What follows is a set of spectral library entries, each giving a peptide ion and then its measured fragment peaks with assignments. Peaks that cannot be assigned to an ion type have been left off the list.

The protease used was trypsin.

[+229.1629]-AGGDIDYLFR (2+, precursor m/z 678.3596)
120.0796(48) immonium F
136.0745(79) immonium Y
158.0903(41) y1-NH3
175.1188(100) y1
230.1698(17) intact tag
305.1594(33) y2-NH3
322.1884(8) y2
530.2733(10) b4
598.3326(82) y4
713.3627(10) y5
758.3857(83) b6
826.4455(35) y6
921.4500(50) b7
1034.5336(14) b8
1055.5039(10) y9
Probability correct: 99%